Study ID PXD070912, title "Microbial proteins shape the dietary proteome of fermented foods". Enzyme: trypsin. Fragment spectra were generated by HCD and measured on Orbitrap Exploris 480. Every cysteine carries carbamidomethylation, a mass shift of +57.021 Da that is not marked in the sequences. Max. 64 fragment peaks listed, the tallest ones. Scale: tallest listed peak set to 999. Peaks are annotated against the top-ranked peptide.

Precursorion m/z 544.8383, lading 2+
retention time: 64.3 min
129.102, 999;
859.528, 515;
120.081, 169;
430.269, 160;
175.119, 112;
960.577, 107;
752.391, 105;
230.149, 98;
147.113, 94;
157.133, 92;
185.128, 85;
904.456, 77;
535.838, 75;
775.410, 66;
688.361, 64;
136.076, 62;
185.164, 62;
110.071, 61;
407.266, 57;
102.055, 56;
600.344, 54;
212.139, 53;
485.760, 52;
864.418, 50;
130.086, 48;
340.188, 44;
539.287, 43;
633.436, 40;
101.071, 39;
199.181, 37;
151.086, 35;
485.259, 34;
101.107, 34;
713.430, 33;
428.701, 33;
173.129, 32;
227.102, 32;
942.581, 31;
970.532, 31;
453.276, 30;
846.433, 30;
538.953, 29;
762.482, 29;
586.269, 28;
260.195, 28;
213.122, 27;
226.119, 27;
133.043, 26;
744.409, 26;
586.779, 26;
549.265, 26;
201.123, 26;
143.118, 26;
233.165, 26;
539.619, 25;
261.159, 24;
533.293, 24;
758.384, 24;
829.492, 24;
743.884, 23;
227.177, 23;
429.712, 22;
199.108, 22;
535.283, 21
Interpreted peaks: 129.102 y1-H2O, 859.528 y7, 120.081 immonium F, 430.269 y7 2+, 960.577 y8, 230.149 b2, 147.113 y1, 535.838 p-H2O 2+, 407.266 y3, 102.055 immonium E, 600.344 internal PELIF, 212.139 b2-H2O, 130.086 y1-NH3, 340.188 internal PEL, 633.436 y5, 101.107 a1, 713.430 internal PELIFL, 942.581 b8, 762.482 y6, 260.195 y2, 213.122 b2-NH3, 829.492 b7
Match: KTPELIFLK
Chance of being right: 0.99
Theoretical neutral mass: 1087.6641 Da
Precursor error: -1.9 ppm
Backbone bonds with an ion: 7 of 8
Residues the ladder does not order: none